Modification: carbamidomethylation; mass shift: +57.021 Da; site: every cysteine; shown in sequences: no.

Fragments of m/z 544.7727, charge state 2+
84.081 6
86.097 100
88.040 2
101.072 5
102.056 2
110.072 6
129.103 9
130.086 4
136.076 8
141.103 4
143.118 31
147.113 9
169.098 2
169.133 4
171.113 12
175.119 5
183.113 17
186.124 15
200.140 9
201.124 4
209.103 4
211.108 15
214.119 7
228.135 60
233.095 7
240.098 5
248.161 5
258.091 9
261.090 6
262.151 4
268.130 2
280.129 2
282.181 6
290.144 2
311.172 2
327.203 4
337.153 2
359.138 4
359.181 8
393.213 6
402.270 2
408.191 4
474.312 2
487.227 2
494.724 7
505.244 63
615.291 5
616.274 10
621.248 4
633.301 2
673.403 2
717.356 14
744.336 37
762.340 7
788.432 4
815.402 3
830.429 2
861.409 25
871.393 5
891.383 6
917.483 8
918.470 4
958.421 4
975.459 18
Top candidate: INVT(fo)QPCTK
Match probability: 90%
Formula: C45H77N13O16S
Monoisotopic mass: 1087.5332 Da
Protein match: Pyruvate carboxylase (SMACR_05967, A0A8S8ZUM7)
Location: 504-512
Organism: Sordaria macrospora
Precursor neutral mass: 1087.531 Da
Order not shown by the fragments: none
Assignments: 84.081 imm(K-NH3), 86.097 imm(L/I), 101.072 imm(Q), 129.103 y1-H2O, 130.086 y1-NH3, 147.113 y1, 186.124 internal NV-CO, 200.140 a2, 211.108 b2-NH3, 214.119 internal NV, 228.135 b2, 248.161 y2, 258.091 internal PC, 327.203 b3, 359.138 internal PCT, 408.191 y3, 487.227 y4-H2O, 505.244 y4, 615.291 y5-H2O, 616.274 y5-NH3, 633.301 y5, 744.336 y6-H2O, 762.340 y6, 861.409 y7, 958.421 y8-NH3, 975.459 y8

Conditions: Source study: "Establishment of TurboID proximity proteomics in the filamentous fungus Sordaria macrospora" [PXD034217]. The material is from Sordaria macrospora. Experimental condition: material: mycelium; medium: Sordaria Westergaard's medium with 50 nM biotin and 40 mg/L arginine; time: 4 days growth; treatment: biotin boost 10 µM, 30 min; extract: biotin affinity purification (Strep-Tactin). The digesting enzyme was trypsin. MS used: Q Exactive HF. Note that fragments of known charge are reported as if singly charged.